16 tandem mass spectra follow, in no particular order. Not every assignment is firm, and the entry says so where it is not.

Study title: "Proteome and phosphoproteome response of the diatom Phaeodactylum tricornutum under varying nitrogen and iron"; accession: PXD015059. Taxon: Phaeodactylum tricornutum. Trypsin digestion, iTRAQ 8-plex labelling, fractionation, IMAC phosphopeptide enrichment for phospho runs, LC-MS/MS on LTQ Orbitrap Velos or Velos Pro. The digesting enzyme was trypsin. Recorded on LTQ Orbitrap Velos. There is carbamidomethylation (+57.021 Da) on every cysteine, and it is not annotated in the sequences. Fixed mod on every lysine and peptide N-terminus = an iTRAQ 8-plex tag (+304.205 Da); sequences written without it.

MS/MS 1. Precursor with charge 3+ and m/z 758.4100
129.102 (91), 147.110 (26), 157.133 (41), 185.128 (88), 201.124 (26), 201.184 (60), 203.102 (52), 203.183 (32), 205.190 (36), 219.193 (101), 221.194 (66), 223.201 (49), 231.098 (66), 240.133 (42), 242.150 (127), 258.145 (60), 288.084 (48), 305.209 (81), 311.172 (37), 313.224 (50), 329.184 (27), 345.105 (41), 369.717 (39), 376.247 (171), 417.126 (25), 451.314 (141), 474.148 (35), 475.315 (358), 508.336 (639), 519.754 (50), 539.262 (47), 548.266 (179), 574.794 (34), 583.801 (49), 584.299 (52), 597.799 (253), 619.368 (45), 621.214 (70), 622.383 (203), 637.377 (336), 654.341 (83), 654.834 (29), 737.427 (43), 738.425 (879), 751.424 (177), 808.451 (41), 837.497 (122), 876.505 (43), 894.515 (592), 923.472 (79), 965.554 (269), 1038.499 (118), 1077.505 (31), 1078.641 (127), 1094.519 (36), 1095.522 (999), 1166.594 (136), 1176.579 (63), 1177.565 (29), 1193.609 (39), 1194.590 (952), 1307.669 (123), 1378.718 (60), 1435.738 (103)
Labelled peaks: 157.133 is LA-28 internal, 185.128 is LA internal, 201.124 is VT internal, 203.102 is TE-28 internal, 231.098 is TE internal, 240.133 is GVT-18 internal, 242.150 is LAG internal, 258.145 is GVT internal, 305.209 is cleaved tag, 345.105 is GDDG internal, 369.717 is y4^2+, 376.247 is b1, 417.126 is EGDD internal, 451.314 is y1, 475.315 is b2, 508.336 is y2, 619.368 is y3-18, 622.383 is b3, 637.377 is y3, 738.425 is y4, 751.424 is b4, 808.451 is b5, 837.497 is y5, 876.505 is y6-18, 894.515 is y6, 923.472 is b6, 965.554 is y7, 1038.499 is b7, 1077.505 is b8-18, 1078.641 is y8, 1095.522 is b8, 1166.594 is a9, 1176.579 is b9-18, 1194.590 is b9, 1307.669 is b10, 1378.718 is b11, 1435.738 is b12
Rank 1: AVFEGDDGVLAGVTEGK via the M+1 peak
P(correct): 0.99
Not ruled out: n/a
Protein's organism: Phaeodactylum tricornutum; Neutral mass: 2272.208 Da (M+1 peak)

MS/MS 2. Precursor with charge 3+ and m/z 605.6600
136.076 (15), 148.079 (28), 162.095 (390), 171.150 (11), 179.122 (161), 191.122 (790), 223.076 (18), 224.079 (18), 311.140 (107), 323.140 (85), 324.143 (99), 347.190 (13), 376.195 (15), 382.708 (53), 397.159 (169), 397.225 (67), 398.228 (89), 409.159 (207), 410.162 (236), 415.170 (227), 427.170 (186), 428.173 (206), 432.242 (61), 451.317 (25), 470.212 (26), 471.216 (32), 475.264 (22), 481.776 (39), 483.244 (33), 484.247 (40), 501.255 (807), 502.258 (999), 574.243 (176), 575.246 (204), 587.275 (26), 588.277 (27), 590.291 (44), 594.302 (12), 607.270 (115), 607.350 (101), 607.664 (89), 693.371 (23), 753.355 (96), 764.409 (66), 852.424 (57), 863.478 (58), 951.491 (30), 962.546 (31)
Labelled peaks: 136.076 is imm(Y), 376.195 is y3, 475.264 is y4, 590.291 is y5, 594.302 is b3, 693.371 is b4, 753.355 is y6, 764.409 is b5, 852.424 is y7, 863.478 is b6, 951.491 is y8, 962.546 is b7
Rank 1: DSSVAVVVYDVSNR via the M+1 peak
P(correct): 0.90
Not ruled out: n/a
Protein's organism: Phaeodactylum tricornutum; Neutral mass: 1813.958 Da (M+1 peak)

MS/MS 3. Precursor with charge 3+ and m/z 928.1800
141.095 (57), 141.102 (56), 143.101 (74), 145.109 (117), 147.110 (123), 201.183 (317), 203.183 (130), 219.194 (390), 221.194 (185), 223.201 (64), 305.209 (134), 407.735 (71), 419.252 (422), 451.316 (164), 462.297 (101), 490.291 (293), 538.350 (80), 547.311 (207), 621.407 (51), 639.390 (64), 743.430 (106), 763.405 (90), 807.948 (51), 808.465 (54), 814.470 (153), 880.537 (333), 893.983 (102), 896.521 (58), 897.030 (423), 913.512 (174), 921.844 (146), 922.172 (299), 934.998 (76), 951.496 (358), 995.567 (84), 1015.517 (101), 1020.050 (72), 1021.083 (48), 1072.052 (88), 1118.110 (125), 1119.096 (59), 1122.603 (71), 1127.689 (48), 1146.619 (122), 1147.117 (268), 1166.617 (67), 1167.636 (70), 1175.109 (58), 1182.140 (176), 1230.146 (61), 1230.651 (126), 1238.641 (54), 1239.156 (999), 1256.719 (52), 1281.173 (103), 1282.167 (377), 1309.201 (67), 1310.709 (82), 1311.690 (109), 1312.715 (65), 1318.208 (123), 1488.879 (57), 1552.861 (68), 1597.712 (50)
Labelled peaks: 419.252 is b1, 451.316 is y1, 462.297 is a2, 490.291 is b2, 538.350 is y2, 547.311 is b3, 639.390 is y3, 743.430 is b5, 763.405 is y12^2+, 807.948 is b13^2+, 814.470 is b6, 880.537 is y6, 893.983 is b15^2+, 896.521 is b7-17, 921.844 is parent-18^3+, 922.172 is parent-17^3+, 934.998 is y15^2+, 951.496 is b16^2+, 995.567 is y7, 1015.517 is b18^2+, 1020.050 is y17^2+, 1072.052 is b19^2+, 1118.110 is y19^2+, 1122.603 is b20^2+, 1127.689 is b9, 1146.619 is y20^2+, 1147.117 is y20^2+ iso1, 1167.636 is y9, 1182.140 is y21^2+, 1256.719 is b10
Rank 1: NAGPVAVTIETTRGDDGALTSK via the M+1 peak
P(correct): 0.99
Not ruled out: n/a
Protein's organism: Phaeodactylum tricornutum; Neutral mass: 2781.518 Da (M+1 peak)

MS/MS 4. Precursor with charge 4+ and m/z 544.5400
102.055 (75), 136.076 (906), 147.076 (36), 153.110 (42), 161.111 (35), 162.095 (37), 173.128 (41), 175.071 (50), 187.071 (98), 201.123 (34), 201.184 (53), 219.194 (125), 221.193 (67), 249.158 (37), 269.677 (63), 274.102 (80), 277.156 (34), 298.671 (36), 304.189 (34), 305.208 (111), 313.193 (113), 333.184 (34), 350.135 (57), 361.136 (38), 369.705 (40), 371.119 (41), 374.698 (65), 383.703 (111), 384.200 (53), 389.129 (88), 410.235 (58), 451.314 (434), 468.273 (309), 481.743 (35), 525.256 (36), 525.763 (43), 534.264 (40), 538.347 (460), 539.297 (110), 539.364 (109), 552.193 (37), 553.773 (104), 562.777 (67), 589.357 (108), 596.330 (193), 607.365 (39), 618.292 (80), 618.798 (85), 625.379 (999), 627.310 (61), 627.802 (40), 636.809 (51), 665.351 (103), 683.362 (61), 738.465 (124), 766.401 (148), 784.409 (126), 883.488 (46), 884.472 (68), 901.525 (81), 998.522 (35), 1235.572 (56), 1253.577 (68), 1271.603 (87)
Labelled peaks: 102.055 is imm(E), 136.076 is imm(Y), 147.076 is SS-28 internal, 173.128 is TV-28 internal, 175.071 is SS internal, 187.071 is GE internal, 201.123 is TV internal, 269.677 is y2^2+, 274.102 is SGE internal, 304.189 is y3-18^2+, 313.193 is y3^2+, 350.135 is GEY internal, 389.129 is DSGE internal, 451.314 is y1, 468.273 is b1, 538.347 is y2, 596.330 is b3, 607.365 is y3-18, 625.379 is y3, 636.809 is y9-17^2+, 665.351 is b4-18, 683.362 is b4, 738.465 is y4, 766.401 is b5-18, 784.409 is b5, 901.525 is y5, 1253.577 is b10-18, 1271.603 is b10
Rank 1: YAGSTVDSGEYLSSK via the M+3 peak
P(correct): 0.99
Not ruled out: n/a
Protein's organism: Phaeodactylum tricornutum; Neutral mass: 2174.131 Da (M+3 peak)

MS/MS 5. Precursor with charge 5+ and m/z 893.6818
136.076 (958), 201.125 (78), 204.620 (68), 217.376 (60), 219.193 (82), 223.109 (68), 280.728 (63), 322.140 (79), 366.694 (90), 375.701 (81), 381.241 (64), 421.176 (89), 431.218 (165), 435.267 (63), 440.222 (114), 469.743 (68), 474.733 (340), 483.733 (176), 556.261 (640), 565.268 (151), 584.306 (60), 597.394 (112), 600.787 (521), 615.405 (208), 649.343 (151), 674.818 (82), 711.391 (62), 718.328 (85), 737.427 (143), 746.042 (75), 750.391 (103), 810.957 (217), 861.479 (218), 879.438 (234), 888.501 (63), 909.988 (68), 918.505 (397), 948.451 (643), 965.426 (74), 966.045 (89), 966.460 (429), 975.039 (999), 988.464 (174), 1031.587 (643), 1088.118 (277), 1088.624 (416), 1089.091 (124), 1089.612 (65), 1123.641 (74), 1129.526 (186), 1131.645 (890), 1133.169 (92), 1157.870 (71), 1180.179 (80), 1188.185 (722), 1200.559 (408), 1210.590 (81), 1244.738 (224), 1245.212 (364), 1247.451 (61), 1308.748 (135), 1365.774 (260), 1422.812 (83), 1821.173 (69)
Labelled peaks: 136.076 is imm(Y), 201.125 is LS internal, 322.140 is SYA internal, 435.267 is y3, 649.343 is b4, 737.427 is y9^2+, 750.391 is b5, 810.957 is y10^2+, 861.479 is y11^2+, 879.438 is b6, 909.988 is y12-17^2+, 918.505 is y12^2+, 948.451 is b7-18, 966.045 is y13-18^2+, 966.460 is b7, 975.039 is y13^2+, 1031.587 is y14^2+, 1088.118 is y15^2+, 1088.624 is y25^3+, 1129.526 is b8, 1131.645 is y16^2+, 1188.185 is y17^2+, 1200.559 is b9, 1244.738 is y18^2+, 1308.748 is y19^2+, 1365.774 is y20^2+
Rank 1: SAADTESYAFSADINQLLSLIINTFYSNKEIFLR via the M+1 peak
P(correct): 0.98
Not ruled out: n/a
Protein's organism: Phaeodactylum tricornutum; Neutral mass: 4463.373 Da (M+1 peak)

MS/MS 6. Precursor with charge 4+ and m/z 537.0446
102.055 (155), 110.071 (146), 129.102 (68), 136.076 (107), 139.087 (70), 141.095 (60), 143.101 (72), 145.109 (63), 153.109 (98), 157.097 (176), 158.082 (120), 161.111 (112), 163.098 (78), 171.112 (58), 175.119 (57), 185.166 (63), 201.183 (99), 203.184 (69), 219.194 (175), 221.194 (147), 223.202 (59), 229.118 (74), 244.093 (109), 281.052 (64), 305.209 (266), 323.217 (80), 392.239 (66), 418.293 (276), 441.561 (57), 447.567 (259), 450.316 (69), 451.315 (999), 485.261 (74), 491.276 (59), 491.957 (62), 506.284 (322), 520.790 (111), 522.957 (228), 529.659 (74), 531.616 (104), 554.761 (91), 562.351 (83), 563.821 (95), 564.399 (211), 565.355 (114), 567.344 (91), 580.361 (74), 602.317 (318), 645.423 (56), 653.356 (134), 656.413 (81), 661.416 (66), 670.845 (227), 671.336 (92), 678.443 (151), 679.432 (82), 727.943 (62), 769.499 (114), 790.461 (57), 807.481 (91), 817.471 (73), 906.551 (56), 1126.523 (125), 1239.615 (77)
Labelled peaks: 102.055 is imm(E), 305.209 is cleaved tag, 392.239 is b1, 451.315 is y1, 506.284 is b2, 564.399 is y2, 653.356 is b3, 661.416 is y3-17, 678.443 is y3, 790.461 is y4-17, 807.481 is y4, 906.551 is y5, 1126.523 is b7, 1239.615 is b8
Rank 1: SNFTN[Deamidated]EQLVENLK
P(correct): 0.65
Not ruled out: SNFTNEQ[Deamidated]LVENLK 0.20
Protein's organism: Phaeodactylum tricornutum; Neutral mass: 2144.149 Da

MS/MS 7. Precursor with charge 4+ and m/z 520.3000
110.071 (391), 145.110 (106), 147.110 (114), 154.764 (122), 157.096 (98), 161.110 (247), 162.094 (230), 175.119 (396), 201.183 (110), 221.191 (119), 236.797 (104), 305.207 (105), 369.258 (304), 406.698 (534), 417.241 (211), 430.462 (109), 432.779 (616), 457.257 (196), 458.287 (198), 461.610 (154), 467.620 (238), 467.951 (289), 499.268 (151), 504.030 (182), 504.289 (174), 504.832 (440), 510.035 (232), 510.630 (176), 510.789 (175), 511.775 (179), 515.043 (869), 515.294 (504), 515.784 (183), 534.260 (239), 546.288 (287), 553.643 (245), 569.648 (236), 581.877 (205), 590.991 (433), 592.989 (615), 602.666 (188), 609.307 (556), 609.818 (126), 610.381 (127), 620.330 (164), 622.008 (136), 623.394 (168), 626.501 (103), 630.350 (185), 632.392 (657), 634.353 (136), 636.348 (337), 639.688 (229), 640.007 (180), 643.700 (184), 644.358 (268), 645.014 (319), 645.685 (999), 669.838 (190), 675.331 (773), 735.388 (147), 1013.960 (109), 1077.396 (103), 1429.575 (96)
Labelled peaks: 110.071 is imm(H), 175.119 is y1, 369.258 is b1^2+, 406.698 is y6^2+, 417.241 is y3, 467.620 is b8^3+, 467.951 is b8^3+ iso1, 504.832 is b4^2+, 510.630 is b9^3+, 515.043 is parent-18^4+, 515.294 is parent-17^4+, 534.260 is y9^2+, 546.288 is y4, 553.643 is b10^3+, 581.877 is b6^2+, 623.394 is b7-18^2+, 632.392 is b7^2+, 634.353 is b12^3+, 669.838 is y12^2+, 675.331 is y5
Rank 1: KLSAPGTHEELER via the M+3 peak
P(correct): 0.99
Not ruled out: n/a
Protein's organism: Phaeodactylum tricornutum; Neutral mass: 2077.171 Da (M+3 peak)

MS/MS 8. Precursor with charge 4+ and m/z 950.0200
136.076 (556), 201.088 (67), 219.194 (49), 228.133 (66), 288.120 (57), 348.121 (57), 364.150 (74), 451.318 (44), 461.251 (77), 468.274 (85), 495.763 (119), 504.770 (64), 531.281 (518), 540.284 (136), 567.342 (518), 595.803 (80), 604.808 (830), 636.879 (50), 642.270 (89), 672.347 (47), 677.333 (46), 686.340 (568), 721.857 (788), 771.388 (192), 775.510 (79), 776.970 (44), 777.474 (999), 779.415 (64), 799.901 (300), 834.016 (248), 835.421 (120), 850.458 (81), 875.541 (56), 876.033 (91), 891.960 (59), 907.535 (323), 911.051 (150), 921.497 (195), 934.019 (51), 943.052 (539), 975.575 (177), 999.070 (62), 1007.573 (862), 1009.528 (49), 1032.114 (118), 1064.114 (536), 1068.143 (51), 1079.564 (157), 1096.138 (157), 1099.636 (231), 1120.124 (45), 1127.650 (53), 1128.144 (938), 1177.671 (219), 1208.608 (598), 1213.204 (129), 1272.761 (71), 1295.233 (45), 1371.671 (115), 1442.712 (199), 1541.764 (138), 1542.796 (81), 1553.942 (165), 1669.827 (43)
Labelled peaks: 136.076 is imm(Y), 201.088 is AE internal, 228.133 is AVG internal, 288.120 is SAE internal, 348.121 is EAM[Oxidation] internal, 364.150 is AEY internal, 451.318 is y1, 468.274 is b1, 567.342 is b2, 636.879 is y9^2+, 775.510 is y4, 777.474 is y12^2+, 779.415 is b4, 834.016 is y13^2+, 850.458 is b5, 907.535 is y14^2+, 911.051 is y15-64^2+, 921.497 is b6, 943.052 is y15^2+, 975.575 is y16-64^2+, 999.070 is y16-17^2+, 1007.573 is y16^2+, 1032.114 is y17-64^2+, 1064.114 is y17^2+, 1079.564 is b8, 1096.138 is y19-64^2+, 1099.636 is y18^2+, 1128.144 is y19^2+, 1177.671 is y20^2+, 1208.608 is b9, 1213.204 is y21^2+, 1272.761 is y9, 1371.671 is b10, 1442.712 is b11, 1541.764 is b12, 1553.942 is y12, 1669.827 is b14
Rank 1: YVPDAASAEYAVGAIEAM[Oxidation]LPAILQAANPARK via the M+1 peak
P(correct): 0.99
Not ruled out: n/a
Protein's organism: Phaeodactylum tricornutum; Neutral mass: 3796.051 Da (M+1 peak)

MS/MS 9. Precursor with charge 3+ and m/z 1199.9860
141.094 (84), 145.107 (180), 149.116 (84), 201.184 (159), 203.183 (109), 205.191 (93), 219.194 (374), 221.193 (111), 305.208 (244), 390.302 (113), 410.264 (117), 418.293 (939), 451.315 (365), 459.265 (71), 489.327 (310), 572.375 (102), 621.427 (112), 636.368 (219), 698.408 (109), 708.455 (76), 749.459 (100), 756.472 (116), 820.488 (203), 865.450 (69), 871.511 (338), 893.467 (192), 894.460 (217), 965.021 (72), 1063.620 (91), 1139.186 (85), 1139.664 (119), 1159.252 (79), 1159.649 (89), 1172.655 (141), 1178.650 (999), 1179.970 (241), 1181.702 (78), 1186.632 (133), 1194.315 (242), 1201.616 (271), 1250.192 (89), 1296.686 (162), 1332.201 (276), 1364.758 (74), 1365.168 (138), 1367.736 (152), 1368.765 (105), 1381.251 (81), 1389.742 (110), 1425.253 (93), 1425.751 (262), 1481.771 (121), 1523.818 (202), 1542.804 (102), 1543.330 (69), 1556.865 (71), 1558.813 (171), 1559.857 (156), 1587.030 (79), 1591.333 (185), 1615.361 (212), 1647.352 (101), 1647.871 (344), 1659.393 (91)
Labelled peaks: -
Rank 1: no reliable match
Neutral mass: 3596.936 Da

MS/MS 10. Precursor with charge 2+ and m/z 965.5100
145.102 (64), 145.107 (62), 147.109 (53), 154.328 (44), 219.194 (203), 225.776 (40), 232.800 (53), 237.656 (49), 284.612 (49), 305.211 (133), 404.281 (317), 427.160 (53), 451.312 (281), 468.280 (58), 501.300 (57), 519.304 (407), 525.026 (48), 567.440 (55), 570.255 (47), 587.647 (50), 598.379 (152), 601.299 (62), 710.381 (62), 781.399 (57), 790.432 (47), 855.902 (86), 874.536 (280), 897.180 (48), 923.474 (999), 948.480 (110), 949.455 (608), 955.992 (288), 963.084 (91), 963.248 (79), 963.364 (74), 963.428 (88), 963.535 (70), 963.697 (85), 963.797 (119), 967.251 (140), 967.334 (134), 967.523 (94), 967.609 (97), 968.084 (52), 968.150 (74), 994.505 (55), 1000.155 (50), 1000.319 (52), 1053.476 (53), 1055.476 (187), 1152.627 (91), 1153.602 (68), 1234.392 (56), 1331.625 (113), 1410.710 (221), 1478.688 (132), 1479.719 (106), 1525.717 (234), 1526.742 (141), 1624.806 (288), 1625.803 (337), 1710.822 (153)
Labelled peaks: 305.211 is cleaved tag, 404.281 is b1, 451.312 is y1, 501.300 is b2-18, 519.304 is b2, 598.379 is y2, 874.536 is y4, 955.992 is parent-18^2+, 1055.476 is b6, 1152.627 is y6, 1331.625 is b8, 1410.710 is y8, 1478.688 is b9, 1525.717 is y9
Rank 1: VDEEYDYLFK via the M+1 peak
P(correct): 0.99
Not ruled out: n/a
Protein's organism: Phaeodactylum tricornutum; Neutral mass: 1929.005 Da (M+1 peak)

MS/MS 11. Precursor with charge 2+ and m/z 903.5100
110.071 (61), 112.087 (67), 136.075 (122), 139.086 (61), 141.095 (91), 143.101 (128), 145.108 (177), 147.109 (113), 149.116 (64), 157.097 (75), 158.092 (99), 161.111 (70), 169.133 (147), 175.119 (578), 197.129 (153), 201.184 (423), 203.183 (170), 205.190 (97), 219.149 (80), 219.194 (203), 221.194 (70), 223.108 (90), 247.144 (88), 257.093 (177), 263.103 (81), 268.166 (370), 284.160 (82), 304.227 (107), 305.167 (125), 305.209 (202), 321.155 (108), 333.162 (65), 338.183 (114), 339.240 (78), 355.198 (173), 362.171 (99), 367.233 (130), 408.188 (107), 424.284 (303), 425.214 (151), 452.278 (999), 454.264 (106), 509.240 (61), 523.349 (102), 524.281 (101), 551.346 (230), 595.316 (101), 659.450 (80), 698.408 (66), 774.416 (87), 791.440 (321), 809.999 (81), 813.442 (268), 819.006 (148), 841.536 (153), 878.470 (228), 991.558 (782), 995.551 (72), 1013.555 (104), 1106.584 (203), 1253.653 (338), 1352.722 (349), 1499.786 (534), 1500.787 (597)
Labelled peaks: 112.087 is imm(R-17), 136.075 is imm(Y), 158.092 is y1-17, 169.133 is PV-28 internal, 175.119 is y1, 197.129 is PV internal, 219.149 is VF-28 internal, 247.144 is VF internal, 263.103 is FD internal, 268.166 is PVA internal, 284.160 is SPV internal, 321.155 is y2-17, 338.183 is y2, 355.198 is SPVA internal, 362.171 is VFD internal, 367.233 is PVAV internal, 408.188 is y3-17, 424.284 is a1, 425.214 is y3, 452.278 is b1, 454.264 is PVAVS internal, 523.349 is a2, 524.281 is y4, 551.346 is b2, 595.316 is y5, 698.408 is b3, 774.416 is y7-17, 791.440 is y7, 813.442 is b4, 878.470 is y8, 991.558 is y9, 995.551 is b6-18, 1013.555 is b6, 1106.584 is y10, 1253.653 is y11, 1352.722 is y12
Rank 1: FVFDLSPVAVSYR via the M+2 peak
P(correct): 0.99
Not ruled out: n/a
Protein's organism: Phaeodactylum tricornutum; Neutral mass: 1805.005 Da (M+2 peak)

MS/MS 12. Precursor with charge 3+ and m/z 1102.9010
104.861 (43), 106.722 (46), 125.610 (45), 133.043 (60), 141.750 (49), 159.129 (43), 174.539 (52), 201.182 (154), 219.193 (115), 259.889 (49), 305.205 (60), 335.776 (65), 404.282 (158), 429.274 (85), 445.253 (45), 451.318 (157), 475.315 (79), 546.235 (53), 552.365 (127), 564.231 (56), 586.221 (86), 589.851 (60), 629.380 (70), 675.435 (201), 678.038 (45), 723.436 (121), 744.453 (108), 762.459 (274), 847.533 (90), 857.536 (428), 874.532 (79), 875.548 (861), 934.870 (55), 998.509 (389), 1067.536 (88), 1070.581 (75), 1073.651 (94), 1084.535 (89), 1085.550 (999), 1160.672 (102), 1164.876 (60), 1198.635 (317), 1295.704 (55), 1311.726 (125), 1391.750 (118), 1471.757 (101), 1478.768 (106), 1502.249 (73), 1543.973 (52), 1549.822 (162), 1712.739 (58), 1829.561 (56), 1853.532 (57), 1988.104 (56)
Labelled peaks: 133.043 is imm(C(cam)), 404.282 is b1, 451.318 is y1, 475.315 is b2, 552.365 is y2, 675.435 is b4, 723.436 is y4, 744.453 is b5-18, 762.459 is b5, 857.536 is b6-18, 875.548 is b6, 998.509 is y6, 1067.536 is y7-18, 1073.651 is b8, 1085.550 is y7, 1160.672 is b9, 1198.635 is y8, 1311.726 is y9, 1391.750 is b11, 1471.757 is y10, 1478.768 is b12, 1549.822 is b13
Rank 1: VASISLPTSCASAGTQCLISGW[Dioxidation]GNTK
P(correct): 0.90
Not ruled out: n/a
Protein's organism: Bos taurus; Neutral mass: 3305.681 Da

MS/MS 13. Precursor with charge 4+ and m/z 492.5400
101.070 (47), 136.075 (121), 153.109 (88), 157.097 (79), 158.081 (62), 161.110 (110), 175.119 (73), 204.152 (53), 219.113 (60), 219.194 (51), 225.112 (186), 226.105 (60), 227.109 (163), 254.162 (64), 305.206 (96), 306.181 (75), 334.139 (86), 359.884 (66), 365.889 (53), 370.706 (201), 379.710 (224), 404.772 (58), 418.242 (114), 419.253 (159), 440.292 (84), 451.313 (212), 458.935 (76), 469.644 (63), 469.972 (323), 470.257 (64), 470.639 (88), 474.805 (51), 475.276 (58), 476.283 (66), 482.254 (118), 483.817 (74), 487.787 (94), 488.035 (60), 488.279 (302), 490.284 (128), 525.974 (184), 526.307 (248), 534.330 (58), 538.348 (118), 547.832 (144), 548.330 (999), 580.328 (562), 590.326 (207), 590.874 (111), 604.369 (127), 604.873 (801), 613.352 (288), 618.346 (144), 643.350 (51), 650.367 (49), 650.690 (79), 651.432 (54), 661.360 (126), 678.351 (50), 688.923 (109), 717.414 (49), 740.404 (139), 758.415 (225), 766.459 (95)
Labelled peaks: 157.097 is GV internal, 175.119 is y1, 370.706 is y8-18^2+, 379.710 is y8^2+, 404.772 is b2^2+, 418.242 is y4, 440.292 is b3^2+, 474.805 is b4-18^2+, 483.817 is b4^2+, 487.787 is parent-18^4+, 488.035 is parent-17^4+, 548.330 is b5^2+, 590.326 is y6, 604.873 is b6^2+, 643.350 is y7-18, 661.360 is y7, 688.923 is b8^2+, 740.404 is y8-18, 758.415 is y8, 766.459 is b10-17^2+
Rank 1: KAASELPATASGVR via the M+1 peak
P(correct): 0.99
Not ruled out: n/a
Protein's organism: Phaeodactylum tricornutum; Neutral mass: 1966.131 Da (M+1 peak)

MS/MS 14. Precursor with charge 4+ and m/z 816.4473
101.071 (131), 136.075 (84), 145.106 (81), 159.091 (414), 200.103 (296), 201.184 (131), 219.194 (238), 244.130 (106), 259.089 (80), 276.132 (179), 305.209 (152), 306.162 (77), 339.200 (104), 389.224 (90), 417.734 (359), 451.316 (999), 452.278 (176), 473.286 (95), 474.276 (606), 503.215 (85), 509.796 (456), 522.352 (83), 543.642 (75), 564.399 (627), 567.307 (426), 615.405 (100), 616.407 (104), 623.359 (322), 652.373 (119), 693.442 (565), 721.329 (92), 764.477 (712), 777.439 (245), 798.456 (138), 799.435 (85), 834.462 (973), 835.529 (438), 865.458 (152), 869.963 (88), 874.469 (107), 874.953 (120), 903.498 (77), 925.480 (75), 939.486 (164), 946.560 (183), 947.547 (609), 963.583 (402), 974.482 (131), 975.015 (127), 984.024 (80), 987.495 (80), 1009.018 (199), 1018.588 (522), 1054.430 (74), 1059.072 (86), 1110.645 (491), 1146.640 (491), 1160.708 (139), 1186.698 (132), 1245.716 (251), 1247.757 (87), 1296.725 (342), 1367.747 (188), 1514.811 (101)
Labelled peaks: 101.071 is imm(Q), 159.091 is imm(W), 200.103 is AQ internal, 244.130 is VGS internal, 276.132 is FQ internal, 305.209 is cleaved tag, 451.316 is y1, 452.278 is b1, 473.286 is y6-18^2+, 564.399 is y2, 567.307 is b2, 693.442 is y3, 764.477 is y4, 777.439 is b4, 799.435 is y11-18^2+, 834.462 is b5, 835.529 is y5, 946.560 is y6-17, 947.547 is b6, 963.583 is y6, 1009.018 is y15^2+, 1018.588 is b7, 1110.645 is y7, 1146.640 is b8, 1245.716 is b9, 1296.725 is y8, 1367.747 is y9, 1514.811 is y10
Rank 1: FDPLGLAQVGSEQTFAWFQAAELK via the M+1 peak
P(correct): 0.95
Not ruled out: FDPLGLAQVGSEQ[Deamidated]TFAWFQAAELK 0.05
Protein's organism: Phaeodactylum tricornutum; Neutral mass: 3261.760 Da (M+1 peak)

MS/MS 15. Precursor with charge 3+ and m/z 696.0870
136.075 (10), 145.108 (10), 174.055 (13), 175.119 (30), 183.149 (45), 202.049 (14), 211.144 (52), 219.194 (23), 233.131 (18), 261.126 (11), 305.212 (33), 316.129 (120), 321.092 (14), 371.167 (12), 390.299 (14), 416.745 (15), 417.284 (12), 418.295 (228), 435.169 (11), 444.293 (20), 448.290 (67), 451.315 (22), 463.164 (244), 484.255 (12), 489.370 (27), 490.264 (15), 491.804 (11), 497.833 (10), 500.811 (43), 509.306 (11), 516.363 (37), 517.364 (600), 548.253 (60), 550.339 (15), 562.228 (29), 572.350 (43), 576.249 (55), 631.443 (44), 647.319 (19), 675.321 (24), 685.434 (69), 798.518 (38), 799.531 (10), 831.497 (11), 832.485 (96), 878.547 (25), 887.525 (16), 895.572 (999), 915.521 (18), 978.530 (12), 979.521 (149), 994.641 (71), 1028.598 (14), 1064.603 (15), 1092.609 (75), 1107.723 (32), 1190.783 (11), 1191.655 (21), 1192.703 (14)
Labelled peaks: 175.119 is y1, 183.149 is PL-28 internal, 211.144 is PL internal, 233.131 is M[Oxidation]I-28 internal, 261.126 is M[Oxidation]I internal, 305.212 is cleaved tag, 316.129 is PW[Dioxidation] internal, 390.299 is a1, 418.295 is b1, 444.293 is y4, 448.290 is y8^2+, 463.164 is PW[Dioxidation]M[Oxidation] internal, 489.370 is a2, 509.306 is PLIQG internal, 517.364 is b2, 562.228 is VPW[Dioxidation]M[Oxidation] internal, 572.350 is y5, 576.249 is PW[Dioxidation]M[Oxidation]I internal, 675.321 is PW[Dioxidation]M[Oxidation]IV internal, 685.434 is y6, 798.518 is y7, 832.485 is b4, 878.547 is y8-17, 895.572 is y8, 915.521 is b5-64, 979.521 is b5, 994.641 is y9, 1064.603 is a6, 1092.609 is b6, 1107.723 is y10
Rank 1: IVPW[Dioxidation]M[Oxidation]IVPLIQGVLR
P(correct): 0.90
Not ruled out: n/a
Protein's organism: Phaeodactylum tricornutum; Neutral mass: 2085.239 Da

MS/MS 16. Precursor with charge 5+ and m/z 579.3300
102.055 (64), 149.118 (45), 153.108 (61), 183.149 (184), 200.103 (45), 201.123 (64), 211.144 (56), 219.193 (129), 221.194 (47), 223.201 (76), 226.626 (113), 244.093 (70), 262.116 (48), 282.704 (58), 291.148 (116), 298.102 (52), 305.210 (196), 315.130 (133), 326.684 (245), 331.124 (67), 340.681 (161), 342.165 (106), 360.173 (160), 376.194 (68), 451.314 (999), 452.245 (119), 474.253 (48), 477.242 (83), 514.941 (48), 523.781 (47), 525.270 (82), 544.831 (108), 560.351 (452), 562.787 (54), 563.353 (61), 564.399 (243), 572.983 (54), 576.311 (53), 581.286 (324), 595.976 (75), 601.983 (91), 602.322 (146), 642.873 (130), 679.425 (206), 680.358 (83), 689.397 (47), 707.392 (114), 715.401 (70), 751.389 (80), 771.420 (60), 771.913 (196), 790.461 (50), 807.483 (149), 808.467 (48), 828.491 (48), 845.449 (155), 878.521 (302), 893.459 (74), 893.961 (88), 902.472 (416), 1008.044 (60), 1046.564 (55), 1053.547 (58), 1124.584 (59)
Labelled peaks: 102.055 is imm(E), 183.149 is PI-28 internal, 200.103 is AQ internal, 211.144 is PI internal, 244.093 is QD internal, 262.116 is FN internal, 282.704 is y2^2+, 305.210 is cleaved tag, 315.130 is AQD internal, 451.314 is y1, 452.245 is b1, 544.831 is y7^2+, 564.399 is y2, 581.286 is b2, 642.873 is b6^2+, 679.425 is y3, 680.358 is b3, 707.392 is b7^2+, 751.389 is b4, 771.913 is b8^2+, 790.461 is y4-17, 807.483 is y4, 845.449 is b9^2+, 878.521 is y5, 893.459 is b10-18^2+, 893.961 is b10-17^2+, 902.472 is b10^2+
Rank 1: M[Oxidation]EVATKEEFNPIAQDIK via the M+1 peak
P(correct): 0.98
Not ruled out: n/a
Protein's organism: Phaeodactylum tricornutum; Neutral mass: 2891.614 Da (M+1 peak)